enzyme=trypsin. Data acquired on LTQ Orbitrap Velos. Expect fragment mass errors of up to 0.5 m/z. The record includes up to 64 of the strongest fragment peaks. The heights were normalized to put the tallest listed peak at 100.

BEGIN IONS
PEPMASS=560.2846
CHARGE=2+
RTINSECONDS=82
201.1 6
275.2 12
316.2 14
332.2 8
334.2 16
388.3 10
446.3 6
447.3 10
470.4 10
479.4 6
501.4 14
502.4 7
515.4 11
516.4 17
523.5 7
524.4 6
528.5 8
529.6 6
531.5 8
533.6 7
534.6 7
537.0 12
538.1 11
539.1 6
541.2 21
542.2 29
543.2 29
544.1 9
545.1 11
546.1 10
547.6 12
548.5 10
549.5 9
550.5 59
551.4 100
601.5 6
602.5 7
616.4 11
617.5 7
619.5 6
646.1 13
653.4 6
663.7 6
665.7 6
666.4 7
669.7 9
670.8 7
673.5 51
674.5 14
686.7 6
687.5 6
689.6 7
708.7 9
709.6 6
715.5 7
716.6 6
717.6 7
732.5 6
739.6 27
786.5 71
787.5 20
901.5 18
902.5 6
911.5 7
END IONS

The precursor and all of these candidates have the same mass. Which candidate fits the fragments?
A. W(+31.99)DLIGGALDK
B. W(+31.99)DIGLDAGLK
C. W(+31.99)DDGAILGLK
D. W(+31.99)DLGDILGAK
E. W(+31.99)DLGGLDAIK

W(+31.99)DLGDILGAK (D). A count of matched b and y ions gives 8 for A, 9 for B, 4 for C, 11 for D and 8 for E.

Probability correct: 0.90
Labelled peaks: y2-NH3 (201.1), y3 (275.2), b2-H2O (316.2), b2 (334.2), y4 (388.3), b3 (447.3), y5 (501.4), parent-H2O++ (551.4), y6 (616.4), y7 (673.5), y7 M+1 (674.5), y8 (786.5), y8 M+1 (787.5), y9 (901.5), b8 (902.5)